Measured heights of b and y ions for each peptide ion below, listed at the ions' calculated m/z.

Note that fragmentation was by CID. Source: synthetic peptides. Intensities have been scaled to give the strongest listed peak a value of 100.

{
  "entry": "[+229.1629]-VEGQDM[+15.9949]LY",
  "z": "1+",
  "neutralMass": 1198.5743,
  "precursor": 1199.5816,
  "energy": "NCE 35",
  "ions": [[458.281, 18, "b2"], [515.303, 4, "b3"], [643.361, 12, "b4"], [758.388, 100, "b5"], [871.350, 4, "y7"], [905.424, 19, "b6"], [1018.508, 53, "b7"]]
}

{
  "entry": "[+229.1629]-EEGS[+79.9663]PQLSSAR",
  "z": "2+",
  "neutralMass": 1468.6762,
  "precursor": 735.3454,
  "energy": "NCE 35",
  "ions": [[246.156, 1, "y2"], [331.185, 3, "y6(2+)"], [333.188, 2, "y3"], [359.213, 6, "b1"], [420.220, 11, "y4"], [463.211, 3, "y8(2+)"], [488.255, 11, "b2"], [491.721, 2, "y9(2+)"], [533.304, 10, "y5"], [545.277, 5, "b3"], [556.243, 2, "y10(2+)"], [712.275, 7, "b4"], [758.416, 100, "y7"], [809.328, 1, "b5"], [925.414, 1, "y8"], [937.387, 5, "b6"], [982.435, 3, "y9"], [1050.471, 7, "b7"], [1111.478, 2, "y10"], [1295.572, 5, "b10"]]
}

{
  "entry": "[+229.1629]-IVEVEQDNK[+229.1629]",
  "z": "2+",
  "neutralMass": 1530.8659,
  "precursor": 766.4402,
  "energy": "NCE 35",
  "ions": [[343.254, 31, "b1"], [376.276, 10, "y1"], [442.323, 22, "b2"], [490.319, 100, "y2"], [571.365, 51, "b3"], [605.346, 13, "y3"], [670.434, 30, "b4"], [733.404, 29, "y4"], [799.476, 30, "b5"], [862.447, 34, "y5"], [927.535, 11, "b6"], [961.515, 34, "y6"], [1042.562, 91, "b7"], [1090.558, 28, "y7"], [1156.605, 7, "b8"], [1189.626, 52, "y8"]]
}

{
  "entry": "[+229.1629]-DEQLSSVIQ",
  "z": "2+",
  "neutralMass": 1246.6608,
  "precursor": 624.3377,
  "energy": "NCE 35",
  "ions": [[260.160, 41, "y2"], [345.197, 10, "b1"], [359.229, 3, "y3"], [446.261, 7, "y4"], [474.240, 2, "b2"], [533.293, 9, "y5"], [602.298, 14, "b3"], [646.377, 3, "y6"], [715.382, 14, "b4"], [774.436, 9, "y7"], [802.414, 10, "b5"], [889.446, 11, "b6"], [903.478, 1, "y8"], [988.515, 100, "b7"], [1101.599, 79, "b8"]]
}

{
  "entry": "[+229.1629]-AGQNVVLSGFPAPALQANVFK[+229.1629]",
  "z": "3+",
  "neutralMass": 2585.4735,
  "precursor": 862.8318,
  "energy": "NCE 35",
  "ions": [[376.276, 20, "y1"], [468.279, 2, "y6(2+)"], [486.287, 1, "b3"], [523.344, 47, "y2"], [524.821, 12, "y7(2+)"], [560.340, 1, "y8(2+)"], [600.330, 11, "b4"], [608.866, 38, "y9(2+)"], [622.413, 9, "y3"], [644.385, 2, "y10(2+)"], [692.911, 100, "y11(2+)"], [699.399, 14, "b5"], [736.456, 20, "y4"], [766.445, 13, "y12(2+)"], [794.956, 10, "y13(2+)"], [798.467, 30, "b6"], [807.493, 19, "y5"], [838.472, 8, "y14(2+)"], [895.014, 4, "y15(2+)"], [911.551, 15, "b7"], [935.551, 15, "y6"], [998.583, 9, "b8"], [1048.635, 8, "y7"], [1055.605, 16, "b9"], [1115.133, 2, "y19(2+)"], [1202.673, 55, "b10"], [1216.725, 24, "y9"], [1287.762, 3, "y10"], [1299.726, 1, "b11"], [1370.763, 19, "b12"], [1384.815, 34, "y11"], [1538.853, 2, "b14"]]
}

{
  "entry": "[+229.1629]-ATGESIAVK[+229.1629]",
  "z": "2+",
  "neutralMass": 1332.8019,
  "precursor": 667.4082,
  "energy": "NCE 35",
  "ions": [[301.207, 30, "b1"], [330.236, 2, "y4(2+)"], [373.752, 1, "y5(2+)"], [376.276, 100, "y1"], [402.255, 21, "b2"], [438.274, 3, "y6(2+)"], [459.276, 13, "b3"], [466.784, 2, "y7(2+)"], [475.344, 53, "y2"], [517.308, 5, "y8(2+)"], [546.381, 77, "y3"], [588.319, 90, "b4"], [659.465, 37, "y4"], [675.351, 36, "b5"], [746.497, 64, "y5"], [788.435, 50, "b6"], [859.472, 81, "b7"], [875.540, 13, "y6"], [932.561, 38, "y7"], [958.541, 65, "b8"], [1033.609, 56, "y8"]]
}

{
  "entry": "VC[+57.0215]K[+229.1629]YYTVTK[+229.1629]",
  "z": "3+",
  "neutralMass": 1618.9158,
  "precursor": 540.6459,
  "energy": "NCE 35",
  "ions": [[260.106, 3, "b2"], [288.700, 2, "y3(2+)"], [309.186, 14, "b3(2+)"], [339.223, 2, "y4(2+)"], [376.276, 47, "y1"], [390.717, 22, "b4(2+)"], [420.755, 3, "y5(2+)"], [472.249, 69, "b5(2+)"], [477.323, 100, "y2"], [522.773, 30, "b6(2+)"], [572.307, 34, "b7(2+)"], [576.392, 46, "y3"], [617.364, 10, "b3"], [622.831, 11, "b8(2+)"], [677.440, 86, "y4"], [680.916, 22, "y7(2+)"], [760.931, 1, "y8(2+)"], [780.428, 7, "b4"], [840.503, 11, "y5"], [943.491, 5, "b5"], [1003.566, 1, "y6"], [1044.539, 1, "b6"]]
}

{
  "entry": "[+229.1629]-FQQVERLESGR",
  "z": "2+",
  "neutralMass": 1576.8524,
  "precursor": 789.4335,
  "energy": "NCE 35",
  "ions": [[319.172, 57, "y3"], [377.239, 24, "b1"], [448.215, 10, "y4"], [505.297, 19, "b2"], [509.288, 14, "b6(2+)"], [561.299, 48, "y5"], [565.830, 5, "b7(2+)"], [601.318, 10, "y10(2+)"], [630.351, 33, "b8(2+)"], [633.356, 29, "b3"], [673.867, 14, "b9(2+)"], [702.378, 57, "b10(2+)"], [717.400, 48, "y6"], [732.424, 33, "b4"], [846.443, 10, "y7"], [861.467, 100, "b5"], [1017.568, 10, "b6"], [1073.570, 5, "y9"], [1130.652, 10, "b7"], [1201.628, 5, "y10"], [1259.695, 90, "b8"], [1403.748, 29, "b10"]]
}

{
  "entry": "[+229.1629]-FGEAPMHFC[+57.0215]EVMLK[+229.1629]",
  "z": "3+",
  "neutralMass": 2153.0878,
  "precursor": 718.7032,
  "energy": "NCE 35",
  "ions": [[376.276, 56, "y1"], [377.239, 10, "b1"], [434.260, 1, "b2"], [489.360, 54, "y2"], [500.250, 51, "b7(2+)"], [504.775, 2, "y6(2+)"], [563.303, 16, "b3"], [573.784, 30, "b8(2+)"], [578.309, 4, "y7(2+)"], [620.400, 68, "y3"], [634.340, 19, "b4"], [646.838, 12, "y8(2+)"], [653.799, 37, "b9(2+)"], [712.359, 11, "y9(2+)"], [731.393, 4, "b5"], [760.885, 8, "y10(2+)"], [767.855, 100, "b11(2+)"], [796.403, 15, "y11(2+)"], [833.375, 59, "b12(2+)"], [848.511, 24, "y5"], [860.925, 2, "y12(2+)"], [862.433, 47, "b6"], [889.435, 10, "y13(2+)"], [889.917, 36, "b13(2+)"], [999.492, 60, "b7"], [1008.542, 38, "y6"], [1146.560, 4, "b8"], [1155.610, 21, "y7"]]
}

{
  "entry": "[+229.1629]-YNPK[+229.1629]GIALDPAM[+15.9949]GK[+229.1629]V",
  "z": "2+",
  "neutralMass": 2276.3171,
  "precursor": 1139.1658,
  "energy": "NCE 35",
  "ions": [[507.276, 2, "b2"], [532.366, 2, "y3"], [715.924, 4, "b9(2+)"], [847.491, 51, "y6"], [886.031, 7, "y13(2+)"], [943.053, 7, "y14(2+)"], [961.587, 4, "b4"], [962.518, 4, "y7"], [1018.609, 7, "b5"], [1075.602, 9, "y8"], [1080.626, 9, "b14(2+)"], [1202.730, 4, "b7"], [1315.814, 7, "b8"], [1316.745, 4, "y11"], [1430.841, 100, "b9"]]
}

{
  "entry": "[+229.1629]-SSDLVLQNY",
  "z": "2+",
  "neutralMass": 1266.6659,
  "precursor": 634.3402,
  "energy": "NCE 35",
  "ions": [[182.081, 3, "y1"], [296.124, 31, "y2"], [424.183, 28, "y3"], [519.261, 13, "b3"], [537.267, 46, "y4"], [731.414, 100, "b5"], [844.498, 69, "b6"], [864.446, 2, "y7"], [972.556, 75, "b7"], [1086.599, 15, "b8"]]
}